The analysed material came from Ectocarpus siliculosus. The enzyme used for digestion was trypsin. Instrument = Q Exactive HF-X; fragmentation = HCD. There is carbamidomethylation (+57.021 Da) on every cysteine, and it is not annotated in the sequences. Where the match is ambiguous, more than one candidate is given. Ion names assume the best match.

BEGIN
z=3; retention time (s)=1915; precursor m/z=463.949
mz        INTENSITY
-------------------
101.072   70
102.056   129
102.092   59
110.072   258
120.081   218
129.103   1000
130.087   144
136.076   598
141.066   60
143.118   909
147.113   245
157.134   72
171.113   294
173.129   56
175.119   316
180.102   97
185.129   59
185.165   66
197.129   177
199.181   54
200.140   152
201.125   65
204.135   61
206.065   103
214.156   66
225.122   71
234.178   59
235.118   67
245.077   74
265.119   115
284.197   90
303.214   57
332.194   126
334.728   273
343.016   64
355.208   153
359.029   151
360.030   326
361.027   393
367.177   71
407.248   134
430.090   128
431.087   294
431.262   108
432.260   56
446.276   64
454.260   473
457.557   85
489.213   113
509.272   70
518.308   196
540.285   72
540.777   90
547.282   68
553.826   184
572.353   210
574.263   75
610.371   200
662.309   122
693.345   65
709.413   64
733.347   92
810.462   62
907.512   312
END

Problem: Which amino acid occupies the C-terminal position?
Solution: The residue is arginine (R).

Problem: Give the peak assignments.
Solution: 175.119: y1 +R, 572.353: y5, 709.413: y6 +H, 355.208: y6++, 810.462: y7 +T, 907.512: y8 +P, 454.260: y8++, 518.308: y9++ +K, 553.826: y10++ +A, 610.371: y11++ +L, 407.248: y11+++, 171.113: b2 +GL, 284.197: b3 +L, 143.118: a2, 110.072: immonium H

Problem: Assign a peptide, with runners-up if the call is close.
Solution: GLLAKPTHGNIIR (0.99)